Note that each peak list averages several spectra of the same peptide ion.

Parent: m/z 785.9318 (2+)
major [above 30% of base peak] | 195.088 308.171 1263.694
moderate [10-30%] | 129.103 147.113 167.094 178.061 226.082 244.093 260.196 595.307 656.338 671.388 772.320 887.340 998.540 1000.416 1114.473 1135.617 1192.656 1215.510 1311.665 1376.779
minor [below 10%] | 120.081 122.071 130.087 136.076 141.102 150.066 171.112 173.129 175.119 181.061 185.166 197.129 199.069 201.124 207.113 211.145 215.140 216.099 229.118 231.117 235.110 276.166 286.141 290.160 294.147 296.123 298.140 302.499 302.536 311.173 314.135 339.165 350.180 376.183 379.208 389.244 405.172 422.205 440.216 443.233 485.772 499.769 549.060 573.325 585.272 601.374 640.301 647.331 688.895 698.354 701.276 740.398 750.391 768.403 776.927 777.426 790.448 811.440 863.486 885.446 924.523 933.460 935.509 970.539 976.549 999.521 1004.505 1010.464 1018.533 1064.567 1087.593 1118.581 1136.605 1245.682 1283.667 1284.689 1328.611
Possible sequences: {"GHIAGSINLLPSEIK, carrying a sodium ion in place of a proton (+21.982 Da) at an undetermined site": "99%"}
Taxon: Escherichia coli
Interpreted peaks:
- 147.113: y_1+ +K
- 260.196: y_2+ +I
- 595.307: y_5+ +PSE[+21.9819]
- 935.509: y_8+ +NLL
- 1135.617: y_10+ +SI
- 1192.656: y_11+ +G
- 1263.694: y_12+ +A
- 1376.779: y_13+ +I
- 688.895: y_13++
- 195.088: b_2+ +GH
- 308.171: b_3+ +I
- 379.208: b_4+ +A
- 750.391: b_8+
- 863.486: b_9+ +L
- 976.549: b_10+ +L
- 1311.665: b_13+ +PSE[+21.9819]
- 656.338: b_13++
- 129.103: y_1-H2O+
- 130.087: y_1-NH3+
- 1245.682: y_12-H2O+
- 290.160: b_3-H2O+
- 647.331: b_13-H2O++
- 167.094: a_2+
- 1283.667: a_13+
- 776.927: precursor-H2O++
- 777.426: precursor-NH3++
- 173.129: SI-CO internal
- 201.124: SI internal
- 211.145: LP internal
- 216.099: AGS internal
- 1136.605: y_10+ isotope
- 1284.689: a_13+ isotope

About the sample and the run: Biological source: Escherichia coli. Peptides were fragmented with HCD.